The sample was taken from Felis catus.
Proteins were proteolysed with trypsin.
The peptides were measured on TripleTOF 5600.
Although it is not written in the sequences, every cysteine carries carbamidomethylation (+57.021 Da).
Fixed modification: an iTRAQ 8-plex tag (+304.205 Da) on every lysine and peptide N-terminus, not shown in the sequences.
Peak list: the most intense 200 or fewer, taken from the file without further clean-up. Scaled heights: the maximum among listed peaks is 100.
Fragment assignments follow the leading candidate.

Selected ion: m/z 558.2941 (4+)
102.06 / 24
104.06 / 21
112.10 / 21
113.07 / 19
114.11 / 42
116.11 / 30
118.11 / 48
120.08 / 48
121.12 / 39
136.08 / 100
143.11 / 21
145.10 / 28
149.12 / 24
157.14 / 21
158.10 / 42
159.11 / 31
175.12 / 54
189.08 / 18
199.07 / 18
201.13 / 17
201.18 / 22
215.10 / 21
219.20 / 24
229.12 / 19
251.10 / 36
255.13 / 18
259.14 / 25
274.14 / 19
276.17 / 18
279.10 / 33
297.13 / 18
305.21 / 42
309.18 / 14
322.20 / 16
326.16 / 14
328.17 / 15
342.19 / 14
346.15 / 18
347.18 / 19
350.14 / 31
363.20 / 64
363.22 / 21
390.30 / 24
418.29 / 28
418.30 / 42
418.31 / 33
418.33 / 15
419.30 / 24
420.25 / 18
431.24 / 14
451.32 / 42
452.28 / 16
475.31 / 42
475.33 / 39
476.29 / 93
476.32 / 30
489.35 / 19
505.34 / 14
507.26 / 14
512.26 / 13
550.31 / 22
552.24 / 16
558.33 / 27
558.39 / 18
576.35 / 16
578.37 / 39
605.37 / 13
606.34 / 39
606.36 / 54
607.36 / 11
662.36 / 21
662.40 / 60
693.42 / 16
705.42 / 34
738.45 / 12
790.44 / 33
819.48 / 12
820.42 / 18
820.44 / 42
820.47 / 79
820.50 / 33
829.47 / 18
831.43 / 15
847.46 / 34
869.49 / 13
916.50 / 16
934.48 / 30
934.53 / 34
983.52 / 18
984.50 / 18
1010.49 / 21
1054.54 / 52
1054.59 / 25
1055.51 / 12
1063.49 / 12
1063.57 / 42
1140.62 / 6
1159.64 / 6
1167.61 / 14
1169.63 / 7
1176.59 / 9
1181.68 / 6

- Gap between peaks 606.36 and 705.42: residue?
  The gap comes to 99.06. The residue that fits is valine (V), residue mass 99.07.

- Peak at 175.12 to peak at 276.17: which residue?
  The difference is 101.05, which corresponds to threonine (T), residue mass 101.05.

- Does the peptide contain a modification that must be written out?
  Negative.

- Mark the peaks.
  y_1 +R (175.12) | y_2 +T (276.17) | y_3 +S (363.20) | y_4 +I (476.29) | y_8 (790.44) | y_9 +G (847.46) | y_10 +S (934.48) | b_1 +I (418.30) | b_2 +G (475.31) | b_3 +M (606.36) | b_4 +V (705.42) | b_5 +D (820.47) | b_6 +Y (983.52) | b_7 +A (1054.54) | y_1-NH3 (158.10) | y_2-NH3 (259.14) | y_10-H2O (916.50) | a_1 (390.30) | a_3 (578.37) | int DYA (350.14) | E immonium (102.06) | Y immonium (136.08) | tag ion (305.21) | tag reporter (114.11) | tag reporter (116.11) | tag reporter (118.11) | tag reporter (121.12) | b_3 iso1 (607.36)

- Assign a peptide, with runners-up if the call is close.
  IGMVDYALESGGASVISTR (99%)

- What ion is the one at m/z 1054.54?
  The identity of the m/z 1054.54 peak is b_7: the first 7 residues (IGMVDYA), charge 1+.

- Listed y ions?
  y1, y2, y3, y4, y8, y9 and y10.

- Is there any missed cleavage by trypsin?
  Zero missed sites.